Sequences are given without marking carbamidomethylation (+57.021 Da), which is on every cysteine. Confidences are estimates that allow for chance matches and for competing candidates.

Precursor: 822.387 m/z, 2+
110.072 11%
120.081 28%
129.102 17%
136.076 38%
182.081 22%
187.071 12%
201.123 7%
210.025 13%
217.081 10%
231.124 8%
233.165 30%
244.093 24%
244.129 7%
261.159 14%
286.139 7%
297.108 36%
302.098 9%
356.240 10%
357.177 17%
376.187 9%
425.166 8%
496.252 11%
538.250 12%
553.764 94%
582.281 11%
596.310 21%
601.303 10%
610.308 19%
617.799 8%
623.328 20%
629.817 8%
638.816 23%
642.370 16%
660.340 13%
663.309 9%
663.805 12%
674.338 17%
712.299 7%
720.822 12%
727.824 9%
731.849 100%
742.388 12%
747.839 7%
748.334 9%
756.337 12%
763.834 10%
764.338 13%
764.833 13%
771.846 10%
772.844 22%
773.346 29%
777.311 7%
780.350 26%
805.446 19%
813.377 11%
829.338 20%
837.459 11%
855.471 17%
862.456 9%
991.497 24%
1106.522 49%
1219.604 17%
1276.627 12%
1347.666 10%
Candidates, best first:
1. RAKTGGAYGEDLGADY, probability 99%
Mods: none
Chemical formula: C70H106N20O26
Calculated mass: 1642.7587 Da
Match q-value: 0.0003
Source protein: Fatty acid synthase (FASN, P49327)
Protein positions: 2447-2462
Protein's organism: Homo sapiens
Measured neutral mass: 1642.759 Da
Order taken from the database: R1-K3, T4-A7, Y8-G9
What each peak is:
182.081,y1
297.108,y2
425.166,y4
538.250,y5
356.240,b3
642.370,b7
862.456,b9
991.497,b10
496.252,b10++
1106.522,b11
553.764,b11++
1219.604,b12
610.308,b12++
1276.627,b13
638.816,b13++
1347.666,b14
674.338,b14++
731.849,b15++
601.303,b12-H2O++
629.817,b13-H2O++
813.377,parent-H2O++
187.071,int. GE
244.093,int. GAD
286.139,int. DLG
302.098,int. GED
357.177,int. DLGA
136.076,immonium Y

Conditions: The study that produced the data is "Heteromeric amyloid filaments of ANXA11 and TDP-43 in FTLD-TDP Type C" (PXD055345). Source species: Homo sapiens. Experimental condition: material: prefrontal cortex, sarkosyl-insoluble filament extract; clinical group: FTLD-TDP type C; extract: sarkosyl-insoluble, chymotrypsin digest; fraction: 1. Enzymatic digestion was performed using chymotrypsin. Acquisition details: instrument Q Exactive Plus, fragmentation HCD.